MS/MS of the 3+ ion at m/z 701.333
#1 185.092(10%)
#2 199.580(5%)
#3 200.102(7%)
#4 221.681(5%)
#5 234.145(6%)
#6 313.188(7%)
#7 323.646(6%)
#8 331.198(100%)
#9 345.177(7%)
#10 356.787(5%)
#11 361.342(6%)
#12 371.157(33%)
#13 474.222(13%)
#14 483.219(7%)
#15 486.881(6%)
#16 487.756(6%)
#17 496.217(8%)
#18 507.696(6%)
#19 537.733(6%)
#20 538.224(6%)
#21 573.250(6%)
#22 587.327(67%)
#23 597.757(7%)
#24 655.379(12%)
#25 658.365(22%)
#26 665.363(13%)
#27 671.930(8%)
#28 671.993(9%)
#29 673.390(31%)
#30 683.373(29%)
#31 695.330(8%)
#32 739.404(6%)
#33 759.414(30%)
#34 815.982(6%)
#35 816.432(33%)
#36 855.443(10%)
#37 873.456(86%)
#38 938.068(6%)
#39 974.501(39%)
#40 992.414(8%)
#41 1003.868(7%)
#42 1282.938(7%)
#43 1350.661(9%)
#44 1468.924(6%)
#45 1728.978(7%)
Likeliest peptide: QASDVHNSSTTTGGTAGANGIR
Estimated probability: 0.90
Matched intensity: 45%
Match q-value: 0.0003
Taxon: Saccharomyces cerevisiae
Observed mass: 2100.977 Da
Residues whose order the peaks leave open: Q1-A2, S3-N7, S8-T11, G17-R22
Peaks accounted for: 200.102 b2 | 483.219 b5-H2O | 487.756 y11++ | 587.327 y6 | 658.365 y7 | 695.330 parent-H2O+++ | 759.414 y8 | 816.432 y9 | 855.443 y10-H2O | 873.456 y10 | 974.501 y11 | 1350.661 y15

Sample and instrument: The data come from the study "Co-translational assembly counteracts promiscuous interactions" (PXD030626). Origin (species): Saccharomyces cerevisiae. Recorded for this sample: material: affinity pull-down eluate. Enzymatic digestion was performed using trypsin. Instrument: Orbitrap Fusion Lumos. Charge deconvolution was applied to those fragments whose charge was readable.